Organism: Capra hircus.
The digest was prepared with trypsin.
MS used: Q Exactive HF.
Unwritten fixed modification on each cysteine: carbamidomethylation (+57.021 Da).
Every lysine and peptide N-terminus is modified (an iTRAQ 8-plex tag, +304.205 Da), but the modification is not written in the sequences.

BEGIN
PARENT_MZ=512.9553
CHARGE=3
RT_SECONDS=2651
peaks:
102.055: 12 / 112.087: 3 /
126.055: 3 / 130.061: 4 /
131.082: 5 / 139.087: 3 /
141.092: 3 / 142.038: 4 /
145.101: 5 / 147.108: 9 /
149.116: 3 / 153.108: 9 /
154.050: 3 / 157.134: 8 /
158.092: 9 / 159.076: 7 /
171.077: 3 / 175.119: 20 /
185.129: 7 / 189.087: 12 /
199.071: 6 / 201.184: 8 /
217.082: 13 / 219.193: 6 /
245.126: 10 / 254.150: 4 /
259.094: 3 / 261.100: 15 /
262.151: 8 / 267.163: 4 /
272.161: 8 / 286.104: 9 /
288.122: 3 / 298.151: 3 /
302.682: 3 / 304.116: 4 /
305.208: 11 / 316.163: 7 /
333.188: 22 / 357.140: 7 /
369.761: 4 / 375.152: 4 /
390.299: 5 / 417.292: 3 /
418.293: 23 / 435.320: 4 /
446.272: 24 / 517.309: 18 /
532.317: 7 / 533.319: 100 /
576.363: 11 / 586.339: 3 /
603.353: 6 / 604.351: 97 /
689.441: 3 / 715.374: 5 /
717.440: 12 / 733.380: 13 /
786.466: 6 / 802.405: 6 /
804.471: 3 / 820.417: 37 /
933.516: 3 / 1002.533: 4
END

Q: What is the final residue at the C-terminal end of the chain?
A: Residue: arginine (R).

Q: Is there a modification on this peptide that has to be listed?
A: None.

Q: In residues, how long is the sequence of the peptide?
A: 12 residues.

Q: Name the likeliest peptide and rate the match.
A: IDAISESALASR [confident]

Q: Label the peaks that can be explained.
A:
- immonium E, 102.055
- immonium R-NH3, 112.087
- int SA-CO, 131.082
- int AI-CO, 157.134
- y1-NH3, 158.092
- int SA, 159.076
- y1, 175.119
- int AI, 185.129
- int SE-CO, 189.087
- int SE-H2O, 199.071
- int SE, 217.082
- y2-NH3, 245.126
- int AIS-H2O, 254.150
- y2, 262.151
- int AIS, 272.161
- y3-NH3, 316.163
- y3, 333.188
- int SESA, 375.152
- a1, 390.299
- b1, 418.293
- y4, 446.272
- y5, 517.309
- b2, 533.319
- a3, 576.363
- b3-H2O, 586.339
- b3, 604.351
- y7-H2O, 715.374
- b4, 717.440
- y7, 733.380
- b5-H2O, 786.466
- y8-H2O, 802.405
- b5, 804.471
- y8, 820.417
- b6, 933.516
- b7-H2O, 1002.533

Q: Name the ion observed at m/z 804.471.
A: That peak, m/z 804.471, is b5: the first 5 residues (IDAIS), charge 1+.

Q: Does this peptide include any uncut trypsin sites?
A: No site was missed.

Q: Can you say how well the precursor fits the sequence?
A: The error is -1.4 ppm, given a calculated m/z of 512.9560.